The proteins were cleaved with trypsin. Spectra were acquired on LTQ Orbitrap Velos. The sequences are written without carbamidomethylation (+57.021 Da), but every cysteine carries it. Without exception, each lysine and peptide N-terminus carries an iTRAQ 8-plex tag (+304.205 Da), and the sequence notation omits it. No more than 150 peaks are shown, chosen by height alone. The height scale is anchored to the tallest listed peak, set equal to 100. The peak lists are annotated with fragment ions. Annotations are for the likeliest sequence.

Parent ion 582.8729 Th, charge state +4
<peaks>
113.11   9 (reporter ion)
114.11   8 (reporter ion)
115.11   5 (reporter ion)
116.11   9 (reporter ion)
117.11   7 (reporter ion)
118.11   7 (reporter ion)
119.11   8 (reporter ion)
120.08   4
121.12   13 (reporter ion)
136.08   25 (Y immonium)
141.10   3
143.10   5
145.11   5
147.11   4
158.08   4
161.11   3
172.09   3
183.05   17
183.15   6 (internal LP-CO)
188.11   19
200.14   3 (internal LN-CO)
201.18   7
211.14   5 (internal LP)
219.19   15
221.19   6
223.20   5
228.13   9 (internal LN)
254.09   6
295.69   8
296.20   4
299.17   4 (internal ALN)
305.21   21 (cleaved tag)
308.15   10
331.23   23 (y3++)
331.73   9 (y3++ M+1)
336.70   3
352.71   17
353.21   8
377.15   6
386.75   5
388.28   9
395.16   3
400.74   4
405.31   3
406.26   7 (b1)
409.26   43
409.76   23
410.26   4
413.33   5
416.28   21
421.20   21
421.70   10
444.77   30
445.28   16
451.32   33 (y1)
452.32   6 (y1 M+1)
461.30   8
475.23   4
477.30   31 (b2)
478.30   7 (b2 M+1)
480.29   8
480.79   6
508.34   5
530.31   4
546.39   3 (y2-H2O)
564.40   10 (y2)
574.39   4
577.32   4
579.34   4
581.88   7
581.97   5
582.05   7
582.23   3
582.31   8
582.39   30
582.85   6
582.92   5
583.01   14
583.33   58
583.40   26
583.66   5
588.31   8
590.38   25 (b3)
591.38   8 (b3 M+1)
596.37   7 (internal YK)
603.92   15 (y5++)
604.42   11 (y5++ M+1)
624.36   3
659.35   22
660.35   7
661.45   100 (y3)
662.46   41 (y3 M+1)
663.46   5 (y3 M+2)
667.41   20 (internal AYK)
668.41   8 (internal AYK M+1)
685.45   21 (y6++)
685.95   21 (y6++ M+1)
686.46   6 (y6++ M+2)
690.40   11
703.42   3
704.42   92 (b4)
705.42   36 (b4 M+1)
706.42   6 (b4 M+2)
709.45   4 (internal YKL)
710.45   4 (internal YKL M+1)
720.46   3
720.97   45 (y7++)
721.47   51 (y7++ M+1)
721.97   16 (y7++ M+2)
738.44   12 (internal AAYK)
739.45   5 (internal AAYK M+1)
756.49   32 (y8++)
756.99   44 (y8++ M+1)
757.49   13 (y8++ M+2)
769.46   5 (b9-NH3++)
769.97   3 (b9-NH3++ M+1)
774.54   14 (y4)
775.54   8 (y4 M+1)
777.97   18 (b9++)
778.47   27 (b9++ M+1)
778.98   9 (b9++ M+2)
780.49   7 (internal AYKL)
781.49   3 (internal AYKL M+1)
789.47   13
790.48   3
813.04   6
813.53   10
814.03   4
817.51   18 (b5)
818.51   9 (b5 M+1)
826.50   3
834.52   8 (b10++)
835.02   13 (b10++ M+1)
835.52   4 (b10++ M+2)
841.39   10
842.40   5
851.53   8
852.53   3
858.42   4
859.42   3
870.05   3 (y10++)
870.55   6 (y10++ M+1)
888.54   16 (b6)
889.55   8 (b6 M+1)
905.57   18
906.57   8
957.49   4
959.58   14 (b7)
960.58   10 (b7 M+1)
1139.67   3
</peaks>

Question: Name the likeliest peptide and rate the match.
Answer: TALNLAAYKLPIK (confidence 0.99)

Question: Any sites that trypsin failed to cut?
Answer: It contains 1, located after K9.